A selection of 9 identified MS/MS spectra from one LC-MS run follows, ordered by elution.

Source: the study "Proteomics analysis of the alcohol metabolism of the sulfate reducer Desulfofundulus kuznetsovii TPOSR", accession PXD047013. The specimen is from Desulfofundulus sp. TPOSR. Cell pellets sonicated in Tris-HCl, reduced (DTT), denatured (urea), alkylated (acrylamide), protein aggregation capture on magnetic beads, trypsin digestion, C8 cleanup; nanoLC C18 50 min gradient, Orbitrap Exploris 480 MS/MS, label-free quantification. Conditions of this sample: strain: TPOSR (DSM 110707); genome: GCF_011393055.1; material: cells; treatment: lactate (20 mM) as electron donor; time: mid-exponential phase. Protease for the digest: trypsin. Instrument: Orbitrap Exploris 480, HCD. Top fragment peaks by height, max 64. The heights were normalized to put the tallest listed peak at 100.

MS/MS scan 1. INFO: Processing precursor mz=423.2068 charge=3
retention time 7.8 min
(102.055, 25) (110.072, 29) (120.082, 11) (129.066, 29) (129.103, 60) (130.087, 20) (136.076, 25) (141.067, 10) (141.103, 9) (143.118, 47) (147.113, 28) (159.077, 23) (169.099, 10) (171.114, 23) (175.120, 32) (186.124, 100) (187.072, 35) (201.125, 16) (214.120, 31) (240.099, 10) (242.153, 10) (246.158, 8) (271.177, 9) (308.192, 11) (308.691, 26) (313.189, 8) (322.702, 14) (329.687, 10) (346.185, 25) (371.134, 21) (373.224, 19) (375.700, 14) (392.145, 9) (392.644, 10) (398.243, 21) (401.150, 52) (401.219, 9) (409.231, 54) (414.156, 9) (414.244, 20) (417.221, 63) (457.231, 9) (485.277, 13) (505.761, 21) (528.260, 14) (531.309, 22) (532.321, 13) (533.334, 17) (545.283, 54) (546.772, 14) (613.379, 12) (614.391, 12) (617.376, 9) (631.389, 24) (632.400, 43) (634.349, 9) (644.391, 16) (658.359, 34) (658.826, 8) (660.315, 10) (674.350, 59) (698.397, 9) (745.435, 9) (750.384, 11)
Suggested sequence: EQPYHQSPPGK [0.99]
Labelled peaks:
a1	102.055
H immonium	110.072
y1-H2O	129.103
y1-NH3	130.087
Y immonium	136.076
y1	147.113
y2-H2O	186.124
b2-H2O	240.099
y7++	375.700
y4	398.243
y8++	457.231
y5	485.277
y9++	505.761
y7	750.384

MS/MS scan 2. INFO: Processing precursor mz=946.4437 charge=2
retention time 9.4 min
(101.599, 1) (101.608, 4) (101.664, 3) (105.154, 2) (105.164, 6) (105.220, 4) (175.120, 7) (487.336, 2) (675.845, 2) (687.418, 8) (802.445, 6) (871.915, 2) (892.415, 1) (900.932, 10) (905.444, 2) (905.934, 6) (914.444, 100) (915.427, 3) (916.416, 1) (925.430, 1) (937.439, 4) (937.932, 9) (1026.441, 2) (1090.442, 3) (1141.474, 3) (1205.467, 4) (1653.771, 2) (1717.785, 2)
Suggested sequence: M[Oxidation]QHERNYDDAELAKR [0.90]
Labelled peaks:
y1	175.120
y4	487.336
y11++	675.845
y6	687.418
y7	802.445
p-CH4SO++	914.444
p-H2O++	937.439
p-NH3++	937.932
b8-CH4SO	1026.441
b8	1090.442
b9-CH4SO	1141.474
b9	1205.467
b14-CH4SO	1653.771

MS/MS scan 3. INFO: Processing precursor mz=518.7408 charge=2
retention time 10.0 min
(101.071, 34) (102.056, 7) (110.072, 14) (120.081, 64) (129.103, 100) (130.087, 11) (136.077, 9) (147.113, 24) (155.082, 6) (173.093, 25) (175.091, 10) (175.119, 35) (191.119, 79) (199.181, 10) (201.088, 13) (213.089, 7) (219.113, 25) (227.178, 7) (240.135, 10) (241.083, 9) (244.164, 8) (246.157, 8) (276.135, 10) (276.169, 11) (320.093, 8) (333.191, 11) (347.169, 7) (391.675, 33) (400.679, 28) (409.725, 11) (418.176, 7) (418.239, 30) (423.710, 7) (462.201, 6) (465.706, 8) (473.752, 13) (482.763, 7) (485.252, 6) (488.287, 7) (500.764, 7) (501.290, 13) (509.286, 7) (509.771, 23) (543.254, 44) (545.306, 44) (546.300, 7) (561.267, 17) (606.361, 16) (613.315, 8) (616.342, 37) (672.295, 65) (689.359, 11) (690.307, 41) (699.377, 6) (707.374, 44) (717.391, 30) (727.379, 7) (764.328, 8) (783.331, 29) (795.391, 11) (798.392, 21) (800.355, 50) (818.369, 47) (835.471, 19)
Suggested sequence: GDM[Oxidation]TAGEIAR [0.90]
Labelled peaks:
E immonium	102.056
y1	175.119
y2	246.157
b3	320.093
y8-H2O++	423.710
y4	488.287
y5	545.306
y6	616.342
y7-H2O	699.377
y7	717.391

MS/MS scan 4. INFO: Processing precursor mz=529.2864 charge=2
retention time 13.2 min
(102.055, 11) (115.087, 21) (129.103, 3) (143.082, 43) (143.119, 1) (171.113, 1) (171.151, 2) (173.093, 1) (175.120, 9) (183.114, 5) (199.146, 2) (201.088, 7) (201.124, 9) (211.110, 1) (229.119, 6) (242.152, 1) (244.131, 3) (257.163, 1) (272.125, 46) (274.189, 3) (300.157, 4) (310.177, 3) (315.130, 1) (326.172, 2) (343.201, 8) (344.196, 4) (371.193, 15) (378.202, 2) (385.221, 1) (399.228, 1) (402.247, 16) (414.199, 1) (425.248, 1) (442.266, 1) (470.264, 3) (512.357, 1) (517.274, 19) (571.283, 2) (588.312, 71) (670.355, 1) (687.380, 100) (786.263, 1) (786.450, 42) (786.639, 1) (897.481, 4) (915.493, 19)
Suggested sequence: AAEVVADQVR [0.99]
Labelled peaks:
E immonium	102.055
a2	115.087
b2	143.082
int. VA-CO	143.119
int. VA	171.113
int. VV-CO	171.151
int. AE-CO	173.093
y1	175.120
int. VV	199.146
int. AE	201.088
int. EV-CO	201.124
int. EV-H2O	211.110
int. EV	229.119
a3	244.131
y2-NH3	257.163
b3	272.125
y2	274.189
int. AEV	300.157
int. ADQ	315.130
a4	343.201
y6++	344.196
b4	371.193
y3-NH3	385.221
int. AEVV	399.228
y3	402.247
int. VADQ	414.199
a5	442.266
b5	470.264
y4	517.274
y5-NH3	571.283
y5	588.312
y6-NH3	670.355
y6	687.380
y7	786.450
y8-H2O	897.481
y8	915.493

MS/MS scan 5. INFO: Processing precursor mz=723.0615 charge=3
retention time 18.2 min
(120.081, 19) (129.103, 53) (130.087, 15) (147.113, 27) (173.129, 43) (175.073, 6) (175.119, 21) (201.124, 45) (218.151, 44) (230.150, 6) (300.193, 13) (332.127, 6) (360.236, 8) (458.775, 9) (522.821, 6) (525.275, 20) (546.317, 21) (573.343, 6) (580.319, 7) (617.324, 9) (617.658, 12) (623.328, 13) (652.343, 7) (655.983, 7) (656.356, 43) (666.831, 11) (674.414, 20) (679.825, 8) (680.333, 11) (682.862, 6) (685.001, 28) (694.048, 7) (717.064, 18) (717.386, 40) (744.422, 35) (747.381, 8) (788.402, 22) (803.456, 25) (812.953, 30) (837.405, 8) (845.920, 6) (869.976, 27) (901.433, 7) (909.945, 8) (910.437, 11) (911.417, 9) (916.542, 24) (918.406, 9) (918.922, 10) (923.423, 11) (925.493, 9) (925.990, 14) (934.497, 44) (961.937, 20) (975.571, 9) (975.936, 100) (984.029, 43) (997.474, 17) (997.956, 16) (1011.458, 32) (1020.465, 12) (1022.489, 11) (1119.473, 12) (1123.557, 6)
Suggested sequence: SLVENHGGEVTKLEKWGKR [0.99]
Labelled peaks:
a2	173.129
y1	175.119
b2	201.124
int. TK	230.150
b3	300.193
y3	360.236
y7++	458.775
y8++	522.821
b5-H2O	525.275
y4	546.317
y9++	573.343
b12-H2O++	617.324
y16+++	623.328
a6	652.343
y17+++	656.356
y5	674.414
b6	680.333
b13++	682.862
y18+++	694.048
p-H2O+++	717.064
p-NH3+++	717.386
y13++	744.422
b14++	747.381
y6	803.456
y14++	812.953
y15++	869.976
y7	916.542
b9	923.423
y16-H2O++	925.493
y16-NH3++	925.990
y16++	934.497
y17++	984.029
b10	1022.489

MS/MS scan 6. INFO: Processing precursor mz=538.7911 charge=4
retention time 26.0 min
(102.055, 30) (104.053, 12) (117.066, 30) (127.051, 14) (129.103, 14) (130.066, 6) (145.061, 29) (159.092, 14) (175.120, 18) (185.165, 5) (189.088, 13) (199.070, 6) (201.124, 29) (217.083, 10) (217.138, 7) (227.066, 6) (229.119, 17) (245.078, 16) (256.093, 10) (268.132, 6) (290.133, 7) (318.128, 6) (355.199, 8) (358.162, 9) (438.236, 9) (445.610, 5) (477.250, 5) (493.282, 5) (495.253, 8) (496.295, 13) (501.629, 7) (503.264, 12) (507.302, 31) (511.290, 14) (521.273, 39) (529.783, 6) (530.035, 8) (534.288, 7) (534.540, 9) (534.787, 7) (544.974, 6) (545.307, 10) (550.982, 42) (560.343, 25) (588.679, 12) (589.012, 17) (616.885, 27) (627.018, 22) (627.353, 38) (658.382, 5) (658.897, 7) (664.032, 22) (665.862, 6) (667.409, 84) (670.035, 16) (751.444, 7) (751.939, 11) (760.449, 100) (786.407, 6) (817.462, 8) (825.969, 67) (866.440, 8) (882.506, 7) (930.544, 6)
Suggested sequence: GSEDIMWTIKFRNGTIKR [0.99]
Labelled peaks:
E immonium	102.055
M immonium	104.053
a2	117.066
b2-H2O	127.051
b2	145.061
W immonium	159.092
y1	175.120
int. SE-CO	189.088
int. SE-H2O	199.070
int. DI-CO	201.124
int. SE	217.083
int. ED-H2O	227.066
int. DI	229.119
int. ED	245.078
b3-H2O	256.093
int. MW-CO	290.133
int. MW	318.128
int. EDI	358.162
y8++	496.295
y12+++	507.302
p-H2O++++	534.288
p-H2O++++ isotope	534.540
p-H2O++++ 2nd isotope	534.787
y13+++	550.982
y9++	560.343
y14+++	588.679
y14+++ isotope	589.012
y10++	616.885
y15+++	627.018
y15+++ isotope	627.353
y11-NH3++	658.897
y11++	667.409
y16+++	670.035
y12-H2O++	751.444
y12-NH3++	751.939
y12++	760.449
y13-NH3++	817.462
y13++	825.969
y14++	882.506

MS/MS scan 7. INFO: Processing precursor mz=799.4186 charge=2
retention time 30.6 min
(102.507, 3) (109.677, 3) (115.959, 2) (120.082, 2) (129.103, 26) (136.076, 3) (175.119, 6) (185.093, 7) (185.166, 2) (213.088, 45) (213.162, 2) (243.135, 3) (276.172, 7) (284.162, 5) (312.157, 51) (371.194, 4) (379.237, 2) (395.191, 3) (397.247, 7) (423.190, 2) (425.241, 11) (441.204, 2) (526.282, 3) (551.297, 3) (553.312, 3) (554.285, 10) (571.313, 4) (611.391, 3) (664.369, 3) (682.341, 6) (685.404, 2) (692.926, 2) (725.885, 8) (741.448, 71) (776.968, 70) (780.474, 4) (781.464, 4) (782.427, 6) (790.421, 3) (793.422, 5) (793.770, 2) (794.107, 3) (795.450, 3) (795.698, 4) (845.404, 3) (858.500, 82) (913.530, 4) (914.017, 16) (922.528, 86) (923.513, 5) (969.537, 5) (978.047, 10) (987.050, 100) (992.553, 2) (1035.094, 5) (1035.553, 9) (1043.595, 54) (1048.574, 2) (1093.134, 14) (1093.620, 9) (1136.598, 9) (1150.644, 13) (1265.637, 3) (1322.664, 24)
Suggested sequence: FKGETIEEITGFAR [0.90]
Labelled peaks:
F immonium	120.082
y1	175.119
b2	276.172
y5	551.297
y13++	725.885
p-H2O++	790.421
y7	793.422
y9	1035.553
y10	1136.598
y11	1265.637
y12	1322.664

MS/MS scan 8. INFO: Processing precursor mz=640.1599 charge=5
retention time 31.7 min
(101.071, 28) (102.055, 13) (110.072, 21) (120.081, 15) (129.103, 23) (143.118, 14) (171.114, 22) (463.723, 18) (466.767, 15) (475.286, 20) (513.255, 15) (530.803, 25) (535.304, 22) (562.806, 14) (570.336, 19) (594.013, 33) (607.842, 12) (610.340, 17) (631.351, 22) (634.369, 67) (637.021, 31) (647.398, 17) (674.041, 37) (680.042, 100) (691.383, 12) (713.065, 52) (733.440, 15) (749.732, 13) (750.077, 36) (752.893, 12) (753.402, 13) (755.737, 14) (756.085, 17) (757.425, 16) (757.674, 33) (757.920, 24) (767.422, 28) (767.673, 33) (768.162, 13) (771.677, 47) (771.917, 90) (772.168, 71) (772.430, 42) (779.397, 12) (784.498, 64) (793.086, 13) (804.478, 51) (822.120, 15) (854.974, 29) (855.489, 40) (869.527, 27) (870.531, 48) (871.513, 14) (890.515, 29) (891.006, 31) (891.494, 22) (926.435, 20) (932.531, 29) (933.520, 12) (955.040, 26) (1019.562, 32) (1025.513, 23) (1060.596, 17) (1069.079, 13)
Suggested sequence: LGGIGHVVAQQVEEATGKETRVTILGHLQR [0.90]
Labelled peaks:
Q immonium	101.071
E immonium	102.055
H immonium	110.072
a2	143.118
b2	171.114
b10++	466.767
b11++	530.803
b6	535.304
y15+++	570.336
y16+++	594.013
y5	610.340
b7	634.369
y17+++	637.021
y11++	647.398
y18+++	680.042
y19+++	713.065
b8	733.440
b9	804.478
y22+++	822.120
y16++	890.515
b10	932.531
y17++	955.040
y18++	1019.562
b11	1060.596
y19++	1069.079

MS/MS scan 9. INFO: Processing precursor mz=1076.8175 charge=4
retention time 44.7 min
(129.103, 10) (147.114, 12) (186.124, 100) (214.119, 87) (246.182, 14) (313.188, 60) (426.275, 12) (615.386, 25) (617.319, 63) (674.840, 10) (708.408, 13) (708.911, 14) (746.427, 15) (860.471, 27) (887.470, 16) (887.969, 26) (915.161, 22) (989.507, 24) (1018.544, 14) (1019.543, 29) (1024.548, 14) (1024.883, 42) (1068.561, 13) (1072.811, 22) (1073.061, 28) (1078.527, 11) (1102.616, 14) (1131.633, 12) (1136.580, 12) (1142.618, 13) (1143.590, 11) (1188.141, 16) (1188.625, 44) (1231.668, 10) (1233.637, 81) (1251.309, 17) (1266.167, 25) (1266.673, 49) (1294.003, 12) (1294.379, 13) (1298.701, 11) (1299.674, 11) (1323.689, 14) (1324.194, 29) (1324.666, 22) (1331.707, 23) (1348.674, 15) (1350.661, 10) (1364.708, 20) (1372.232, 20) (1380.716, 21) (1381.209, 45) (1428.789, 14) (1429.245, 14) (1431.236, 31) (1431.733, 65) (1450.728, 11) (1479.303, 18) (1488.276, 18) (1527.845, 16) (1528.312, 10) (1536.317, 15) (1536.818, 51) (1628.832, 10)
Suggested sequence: NVVLEKKFGSPMITNDGVTIAREIELTDPFENMGAQLVK [0.90]
Labelled peaks:
y1-H2O	129.103
y1	147.114
a2	186.124
b2	214.119
y2	246.182
b3	313.188
b4	426.275
y6	615.386
y11++	617.319
y12++	674.840
y7	746.427
y8	860.471
b16++	887.470
b16++ isotope	887.969
y9	989.507
b28+++	1024.548
b28+++ isotope	1024.883
b10	1102.616
y10	1136.580
y21++	1188.141
y11	1233.637
y23++	1266.167
y23++ isotope	1266.673
b24-NH3++	1298.701
y24++	1323.689
y24++ isotope	1324.194
y12	1348.674
y25++	1380.716
y25++ isotope	1381.209
y26++	1431.236
y26++ isotope	1431.733
b14-NH3	1527.845
b28++	1536.317
b28++ isotope	1536.818